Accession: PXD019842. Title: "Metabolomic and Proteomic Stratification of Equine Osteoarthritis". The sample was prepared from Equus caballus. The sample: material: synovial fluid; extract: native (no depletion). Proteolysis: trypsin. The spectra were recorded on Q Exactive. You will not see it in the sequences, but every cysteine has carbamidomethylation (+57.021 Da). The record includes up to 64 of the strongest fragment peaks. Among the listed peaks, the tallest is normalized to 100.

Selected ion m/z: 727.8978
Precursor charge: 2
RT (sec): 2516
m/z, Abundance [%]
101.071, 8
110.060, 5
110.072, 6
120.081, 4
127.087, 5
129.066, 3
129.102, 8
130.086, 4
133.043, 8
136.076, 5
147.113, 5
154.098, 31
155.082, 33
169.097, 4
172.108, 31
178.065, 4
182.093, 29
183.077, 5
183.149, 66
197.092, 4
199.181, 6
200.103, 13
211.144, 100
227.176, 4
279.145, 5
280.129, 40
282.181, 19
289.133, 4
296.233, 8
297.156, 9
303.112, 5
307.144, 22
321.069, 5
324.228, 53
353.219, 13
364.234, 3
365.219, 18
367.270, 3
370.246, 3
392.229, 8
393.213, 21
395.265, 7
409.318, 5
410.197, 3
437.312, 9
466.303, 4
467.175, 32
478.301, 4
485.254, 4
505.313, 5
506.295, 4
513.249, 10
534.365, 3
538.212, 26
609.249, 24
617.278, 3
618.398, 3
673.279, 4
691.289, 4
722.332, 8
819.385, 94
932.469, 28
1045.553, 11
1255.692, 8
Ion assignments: 147.11 y1 +K | 307.14 y2 +C | 467.18 y3 +C | 538.21 y4 +A | 609.25 y5 +A | 722.33 y6 +L | 819.39 y7 +P | 410.20 y7^2 | 932.47 y8 +L | 1045.55 y9 +I | 1255.69 y11 +PL | 200.10 b2 +QA | 297.16 b3 +P | 129.10 y1-H2O | 130.09 y1-NH3 | 289.13 y2-H2O | 182.09 b2-H2O | 183.08 b2-NH3 | 279.15 b3-H2O | 280.13 b3-NH3 | 392.23 b4-H2O | 393.21 b4-NH3 | 505.31 b5-H2O | 506.30 b5-NH3 | 618.40 b6-H2O | 101.07 a1 | 172.11 a2 | 169.10 internal-AP | 183.15 internal-PL-CO | 199.18 internal-LI-CO | 211.14 internal-PL | 227.18 internal-LI | 282.18 internal-APL | 303.11 internal-AAC | 321.07 internal-CC | 324.23 internal-PLI | 353.22 internal-PLAA | 395.27 internal-APLI | 437.31 internal-PLIL | 513.25 internal-PLAAC | 534.37 internal-PLILP | 673.28 internal-PLAACC | 133.04 Imm-C(cam)
Proposed sequence: QAPLILPLAACCK
Estimated confidence: confident
Molecular formula: C64H111N17O17S2; Theoretical neutral mass: 1453.7785 Da; Intensity explained: 83%; Protein: Immunoglobulin heavy constant epsilon (IGHE, A0A9L0S2W4); Location: 14-26; Organism: Equus caballus; Precursor neutral mass: 1453.781 Da; Order not fixed by the main ion series: Q1-A2